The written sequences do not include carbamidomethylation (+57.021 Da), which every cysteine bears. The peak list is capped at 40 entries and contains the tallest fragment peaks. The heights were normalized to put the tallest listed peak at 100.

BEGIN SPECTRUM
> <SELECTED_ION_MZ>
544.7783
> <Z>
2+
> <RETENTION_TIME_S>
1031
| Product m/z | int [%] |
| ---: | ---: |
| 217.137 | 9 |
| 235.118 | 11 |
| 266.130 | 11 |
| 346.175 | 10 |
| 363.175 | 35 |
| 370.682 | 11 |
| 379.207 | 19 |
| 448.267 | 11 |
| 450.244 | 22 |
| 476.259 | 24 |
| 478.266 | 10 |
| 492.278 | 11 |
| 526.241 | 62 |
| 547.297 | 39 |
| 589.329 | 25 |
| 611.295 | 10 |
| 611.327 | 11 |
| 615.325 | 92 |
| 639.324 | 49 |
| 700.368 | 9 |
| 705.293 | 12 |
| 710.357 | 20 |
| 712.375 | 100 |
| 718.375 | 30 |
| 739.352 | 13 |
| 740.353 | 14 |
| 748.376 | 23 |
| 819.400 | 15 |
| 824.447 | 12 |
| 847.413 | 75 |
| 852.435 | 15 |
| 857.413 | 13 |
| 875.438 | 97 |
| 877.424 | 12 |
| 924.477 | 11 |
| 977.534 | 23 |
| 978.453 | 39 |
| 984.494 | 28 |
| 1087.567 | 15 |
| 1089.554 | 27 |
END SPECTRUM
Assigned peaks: y(4)+ = 478.266 | y(5)+ = 615.325 | y(6)+ = 712.375 | y(7)+ = 875.438 | b(5)+ = 611.295 | b(6)+ = 739.352 | b(7)+ = 852.435 | a(7)+ = 824.447 | int. PHQ = 363.175 | int. HQI = 379.207 | int. HQIA = 450.244 | int. PHQI = 476.259 | int. YPHQ = 526.241 | int. PHQIA = 547.297
Peptide call: NVYPHQIAF - very strong, 99%
Mods: none
Formula: C52H73N13O13
Theoretical neutral mass: 1087.5451 Da
Precursor mass error: -2.8 ppm
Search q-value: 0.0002
From protein: Aspartate-semialdehyde dehydrogenase (asd, B2URK5)
Protein's organism: Akkermansia muciniphila
Measured neutral mass: 1087.542 Da

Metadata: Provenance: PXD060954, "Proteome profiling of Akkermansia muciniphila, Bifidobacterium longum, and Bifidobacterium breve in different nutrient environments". Sample origin: Akkermansia muciniphila ATCC BAA-835. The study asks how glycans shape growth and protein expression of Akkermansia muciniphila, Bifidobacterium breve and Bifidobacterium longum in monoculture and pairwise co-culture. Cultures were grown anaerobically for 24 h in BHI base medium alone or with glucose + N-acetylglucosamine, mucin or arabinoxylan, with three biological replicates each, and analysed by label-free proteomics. Conditions of this sample: strain: ATCC BAA-835; treatment: monoculture; medium: BHI base medium; material: cell pellet; time: 24 h. enzyme=trypsin. Instrument | timsTOF Pro.